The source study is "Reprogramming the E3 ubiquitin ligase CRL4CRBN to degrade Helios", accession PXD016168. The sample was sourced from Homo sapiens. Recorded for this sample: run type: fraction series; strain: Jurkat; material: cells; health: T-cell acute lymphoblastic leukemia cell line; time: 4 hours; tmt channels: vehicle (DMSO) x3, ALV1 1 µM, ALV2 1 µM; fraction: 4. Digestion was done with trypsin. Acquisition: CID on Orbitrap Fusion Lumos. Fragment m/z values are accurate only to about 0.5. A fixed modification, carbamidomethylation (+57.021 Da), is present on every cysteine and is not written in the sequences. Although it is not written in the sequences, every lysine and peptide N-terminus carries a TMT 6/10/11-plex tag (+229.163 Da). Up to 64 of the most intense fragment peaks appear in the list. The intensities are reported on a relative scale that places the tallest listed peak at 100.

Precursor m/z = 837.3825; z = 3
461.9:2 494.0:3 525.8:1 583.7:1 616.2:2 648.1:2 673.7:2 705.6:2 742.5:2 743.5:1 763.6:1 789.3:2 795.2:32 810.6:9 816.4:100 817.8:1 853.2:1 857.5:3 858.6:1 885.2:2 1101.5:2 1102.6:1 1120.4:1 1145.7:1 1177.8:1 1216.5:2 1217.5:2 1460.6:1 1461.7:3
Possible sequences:
1) GIINDDEDDEDLM[Oxidation]M[Oxidation]ASGRPR (prob. 0.90)
Calculated monoisotopic mass: 2509.1264 Da | Explained intensity: 10% | Backbone bonds with an ion: 6 of 19 | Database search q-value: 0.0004 | Protein: WD repeat and HMG-box DNA-binding protein 1 (WDHD1, O75717) | Protein positions: 352-371 | Protein's organism: Homo sapiens | Precursor neutral mass: 2509.126 Da | Residues whose order the peaks leave open: G1-D5, E7-D8, L12-R20
Fragment assignments: {"648.1": "y11^2", "673.7": "b10^2", "705.6": "y12^2", "742.5": "b5", "743.5": "b5 M+1", "857.5": "b6", "858.6": "b6 M+1", "1101.5": "b8", "1102.6": "b8 M+1", "1460.6": "b11"}